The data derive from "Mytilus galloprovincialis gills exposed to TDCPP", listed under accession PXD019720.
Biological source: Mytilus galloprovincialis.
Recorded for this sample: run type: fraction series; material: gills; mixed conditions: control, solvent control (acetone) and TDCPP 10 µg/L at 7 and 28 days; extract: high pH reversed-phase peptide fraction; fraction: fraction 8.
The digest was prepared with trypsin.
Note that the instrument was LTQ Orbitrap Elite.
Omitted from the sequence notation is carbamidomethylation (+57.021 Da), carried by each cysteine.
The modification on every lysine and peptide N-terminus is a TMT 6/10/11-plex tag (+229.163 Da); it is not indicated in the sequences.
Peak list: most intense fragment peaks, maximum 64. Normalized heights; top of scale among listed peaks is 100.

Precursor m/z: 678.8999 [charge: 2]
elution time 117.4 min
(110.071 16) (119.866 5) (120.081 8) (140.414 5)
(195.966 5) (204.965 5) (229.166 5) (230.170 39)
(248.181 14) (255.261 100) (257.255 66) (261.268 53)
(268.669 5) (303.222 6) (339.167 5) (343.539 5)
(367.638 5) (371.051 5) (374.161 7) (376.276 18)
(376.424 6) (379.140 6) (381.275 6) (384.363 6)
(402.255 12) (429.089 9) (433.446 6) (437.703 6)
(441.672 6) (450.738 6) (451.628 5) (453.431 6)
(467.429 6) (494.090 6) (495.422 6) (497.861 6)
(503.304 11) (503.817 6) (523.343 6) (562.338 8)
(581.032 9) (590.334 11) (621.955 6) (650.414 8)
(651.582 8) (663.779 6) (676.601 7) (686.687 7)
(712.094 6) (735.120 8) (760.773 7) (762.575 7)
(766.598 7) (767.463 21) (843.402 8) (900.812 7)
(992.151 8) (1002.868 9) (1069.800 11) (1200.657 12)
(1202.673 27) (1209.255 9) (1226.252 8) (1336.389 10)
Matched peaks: 376.276 y1 | 523.343 y2 | 767.463 y4 | 402.255 b2 | 503.304 b3 | 590.334 b4 | 303.222 a1 | 562.338 a4 | 120.081 imm(F) | 230.170 intact tag
Assignment: TATSPFFK - 90%
Mods: only the fixed ones | Chemical formula: C59[13C]8H103N11[15N]2O16 | Mass error: -0.2 ppm | Matched intensity: 19%